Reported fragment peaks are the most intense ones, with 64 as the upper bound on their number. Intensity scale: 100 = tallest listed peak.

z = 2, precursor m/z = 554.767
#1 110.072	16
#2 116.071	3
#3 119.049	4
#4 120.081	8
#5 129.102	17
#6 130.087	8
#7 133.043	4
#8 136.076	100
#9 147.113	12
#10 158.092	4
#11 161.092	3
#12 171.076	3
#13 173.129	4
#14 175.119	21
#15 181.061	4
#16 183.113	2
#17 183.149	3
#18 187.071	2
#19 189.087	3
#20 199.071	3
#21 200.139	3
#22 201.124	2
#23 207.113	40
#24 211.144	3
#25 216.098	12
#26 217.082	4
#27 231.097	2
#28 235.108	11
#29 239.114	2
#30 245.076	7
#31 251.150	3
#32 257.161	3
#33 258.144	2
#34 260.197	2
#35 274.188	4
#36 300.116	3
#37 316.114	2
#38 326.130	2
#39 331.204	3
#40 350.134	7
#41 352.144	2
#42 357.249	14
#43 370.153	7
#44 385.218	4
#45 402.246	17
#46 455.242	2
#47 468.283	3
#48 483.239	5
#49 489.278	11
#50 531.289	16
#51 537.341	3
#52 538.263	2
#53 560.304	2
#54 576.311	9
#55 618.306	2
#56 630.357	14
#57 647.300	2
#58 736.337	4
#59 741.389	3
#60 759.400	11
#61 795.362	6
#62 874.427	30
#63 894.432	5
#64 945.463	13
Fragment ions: immonium Y = 136.076, y1-NH3 = 158.092, y1 = 175.119, internal-AD = 187.071, a2 = 207.113, internal-DE-CO = 217.082, b2 = 235.108, internal-DE = 245.076, y2-NH3 = 257.161, y2 = 274.188, internal-ADE = 316.114, b3 = 350.134, y4-NH3 = 385.218, y4 = 402.246, y5 = 531.289, y6 = 630.357, y7-H2O = 741.389, y7 = 759.400, y8 = 874.427, y9 = 945.463
ID: YADEVEAGVR
Posterior probability: 99%
Molecular formula: C47H73N13O18
Intensity explained: 59%
Bond coverage: 8 of 9
Precursor neutral mass: 1107.519 Da

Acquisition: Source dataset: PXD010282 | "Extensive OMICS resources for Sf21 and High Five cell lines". Species in the dataset: Spodoptera frugiperda and Trichoplusia ni. Recorded for this sample: strain: Sf21; material: cells; extract: tryptic peptides, high pH reversed-phase prefractionated; method: MaxQuant Andromeda peak list, HCD FTMS. Peptides were generated by digestion with trypsin. The software merged each recognised isotope cluster into one peak at charge 1.